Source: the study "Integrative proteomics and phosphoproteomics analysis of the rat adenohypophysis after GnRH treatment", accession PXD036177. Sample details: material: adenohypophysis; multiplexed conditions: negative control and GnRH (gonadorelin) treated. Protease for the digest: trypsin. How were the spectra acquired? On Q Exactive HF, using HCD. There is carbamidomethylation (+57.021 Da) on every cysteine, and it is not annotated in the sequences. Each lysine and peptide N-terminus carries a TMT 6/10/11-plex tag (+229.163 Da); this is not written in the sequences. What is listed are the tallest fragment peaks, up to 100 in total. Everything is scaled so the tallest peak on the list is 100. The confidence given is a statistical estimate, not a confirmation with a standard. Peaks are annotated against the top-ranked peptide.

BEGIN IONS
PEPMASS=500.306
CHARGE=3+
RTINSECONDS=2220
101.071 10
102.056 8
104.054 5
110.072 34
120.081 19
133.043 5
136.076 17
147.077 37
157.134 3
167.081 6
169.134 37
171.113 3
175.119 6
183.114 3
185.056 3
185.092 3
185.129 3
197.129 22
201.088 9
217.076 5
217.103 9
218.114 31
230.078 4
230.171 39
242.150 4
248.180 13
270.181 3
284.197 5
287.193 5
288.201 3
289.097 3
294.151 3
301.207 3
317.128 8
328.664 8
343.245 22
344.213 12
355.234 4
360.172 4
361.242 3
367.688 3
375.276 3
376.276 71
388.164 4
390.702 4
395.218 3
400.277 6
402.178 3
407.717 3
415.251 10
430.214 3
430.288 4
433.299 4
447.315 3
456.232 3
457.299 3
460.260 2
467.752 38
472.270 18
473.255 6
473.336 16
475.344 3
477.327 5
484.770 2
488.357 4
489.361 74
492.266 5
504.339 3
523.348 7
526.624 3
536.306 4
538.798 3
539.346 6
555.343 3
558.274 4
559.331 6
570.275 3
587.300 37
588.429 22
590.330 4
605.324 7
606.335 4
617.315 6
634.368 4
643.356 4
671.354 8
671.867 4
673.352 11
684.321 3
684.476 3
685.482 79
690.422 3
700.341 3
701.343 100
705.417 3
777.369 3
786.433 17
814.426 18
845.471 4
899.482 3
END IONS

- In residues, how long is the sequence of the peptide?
  10 residues in total.

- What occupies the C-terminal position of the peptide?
  Lysine [K].

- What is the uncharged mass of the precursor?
  That works out to 1497.896 Da: (m/z − 1.00728) × 3.

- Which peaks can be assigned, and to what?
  {"376.28": "y1", "489.36": "y2", "588.43": "y3", "685.48": "y4", "343.25": "y4 2+", "287.19": "b1", "344.21": "b2", "472.27": "b3", "587.30": "b4", "701.34": "b5", "814.43": "b6", "570.28": "b4-NH3", "684.32": "b5-NH3", "673.35": "a5", "786.43": "a6", "169.13": "int PV-CO", "197.13": "int PV", "230.08": "int DN", "101.07": "Imm-Q", "230.17": "whole tag"}

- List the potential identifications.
    GGQDNIPVLK, probability 0.99

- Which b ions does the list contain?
  b1, b2, b3, b4, b5 and b6.

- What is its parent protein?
  Sodium/potassium-transporting ATPase subunit alpha-3 (Atp1a3, P06687), residues 425 to 434.

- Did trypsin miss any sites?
  None.

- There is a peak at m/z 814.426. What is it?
  The ion b6 accounts for m/z 814.426: the first 6 residues (GGQDNI), charge 1+.